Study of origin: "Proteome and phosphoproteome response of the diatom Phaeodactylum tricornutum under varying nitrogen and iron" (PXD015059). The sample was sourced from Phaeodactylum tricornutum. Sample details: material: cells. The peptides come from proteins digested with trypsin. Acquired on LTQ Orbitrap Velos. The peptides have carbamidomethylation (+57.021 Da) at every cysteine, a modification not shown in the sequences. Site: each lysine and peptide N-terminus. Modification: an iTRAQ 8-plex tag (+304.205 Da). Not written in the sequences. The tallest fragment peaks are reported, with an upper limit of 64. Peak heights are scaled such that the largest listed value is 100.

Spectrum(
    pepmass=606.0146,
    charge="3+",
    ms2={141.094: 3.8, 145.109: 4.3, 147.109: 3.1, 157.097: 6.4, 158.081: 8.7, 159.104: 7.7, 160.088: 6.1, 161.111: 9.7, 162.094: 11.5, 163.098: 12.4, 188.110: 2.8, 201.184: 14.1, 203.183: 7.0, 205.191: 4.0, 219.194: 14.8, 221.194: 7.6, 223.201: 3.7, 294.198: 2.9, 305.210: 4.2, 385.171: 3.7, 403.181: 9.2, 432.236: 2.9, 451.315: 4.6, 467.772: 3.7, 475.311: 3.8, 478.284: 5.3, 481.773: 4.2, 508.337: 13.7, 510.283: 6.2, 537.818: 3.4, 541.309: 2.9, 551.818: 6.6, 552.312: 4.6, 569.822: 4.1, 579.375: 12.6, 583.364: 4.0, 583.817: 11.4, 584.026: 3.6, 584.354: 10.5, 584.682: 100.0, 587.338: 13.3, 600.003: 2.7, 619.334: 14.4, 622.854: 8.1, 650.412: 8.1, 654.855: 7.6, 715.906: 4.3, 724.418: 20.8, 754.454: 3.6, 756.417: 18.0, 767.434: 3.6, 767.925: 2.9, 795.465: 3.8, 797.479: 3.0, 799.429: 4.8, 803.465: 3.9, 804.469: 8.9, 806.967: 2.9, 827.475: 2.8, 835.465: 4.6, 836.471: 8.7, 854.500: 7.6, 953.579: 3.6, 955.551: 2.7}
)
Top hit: GRPM[+15.9949]TVGFAAGK
Match confidence: 99%
Elemental formula: C66[13C]14H134N22[15N]2O21S
Source protein: Uncharacterized protein (PHATRDRAFT_20677, B7G0Q2)
Taxon: Phaeodactylum tricornutum
Precursor neutral mass: 1815.022 Da
Residues the ladder does not order: G1-T5
Marked peaks: p-CH4SO+++ 584.682; b9++ 619.334; y2 508.337; y3 579.375; b8++ 583.817; y4 650.412; y6 854.500; b10++ 654.855; b7++ 510.283; y1 451.315; b6++ 481.773; intact tag 305.210; y7 953.579; y5 797.479; b5++ 432.236